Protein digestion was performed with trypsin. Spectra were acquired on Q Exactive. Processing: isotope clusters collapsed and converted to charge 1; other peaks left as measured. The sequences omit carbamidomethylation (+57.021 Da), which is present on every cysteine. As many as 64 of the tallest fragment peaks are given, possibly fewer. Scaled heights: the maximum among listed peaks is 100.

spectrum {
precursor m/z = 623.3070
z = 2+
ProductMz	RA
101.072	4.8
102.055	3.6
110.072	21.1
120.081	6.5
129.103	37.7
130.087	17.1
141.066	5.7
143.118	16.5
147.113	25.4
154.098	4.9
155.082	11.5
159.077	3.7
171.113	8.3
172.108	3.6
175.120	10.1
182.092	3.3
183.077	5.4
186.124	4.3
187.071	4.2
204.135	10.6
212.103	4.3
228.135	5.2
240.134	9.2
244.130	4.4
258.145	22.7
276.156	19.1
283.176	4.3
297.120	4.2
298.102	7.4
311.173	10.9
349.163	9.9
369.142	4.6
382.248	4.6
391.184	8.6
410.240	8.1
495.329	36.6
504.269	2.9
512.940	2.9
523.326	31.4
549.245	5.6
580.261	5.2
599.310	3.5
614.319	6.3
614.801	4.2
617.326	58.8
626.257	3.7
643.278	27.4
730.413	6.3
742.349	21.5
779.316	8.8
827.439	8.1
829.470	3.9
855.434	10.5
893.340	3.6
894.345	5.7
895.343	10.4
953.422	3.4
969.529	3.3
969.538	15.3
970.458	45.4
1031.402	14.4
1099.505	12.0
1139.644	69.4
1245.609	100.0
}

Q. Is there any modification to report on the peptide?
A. Negative.

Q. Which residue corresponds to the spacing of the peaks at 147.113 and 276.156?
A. Difference 129.043, in line with glutamate (E) (residue mass 129.043).

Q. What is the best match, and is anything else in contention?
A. RGNAEDVIDEK [0.99]

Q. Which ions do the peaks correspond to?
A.
147.113 → y1+
276.156 → y2+
391.184 → y3+
504.269 → y4+
643.278 → b6+
742.349 → b7+
855.434 → b8+
970.458 → b9+
1099.505 → b10+
129.103 → y1-H2O+
130.087 → y1-NH3+
258.145 → y2-H2O+
626.257 → b6-NH3+
827.439 → a8+
614.801 → precursor-NH3++
1245.609 → precursor+
102.055 → E immonium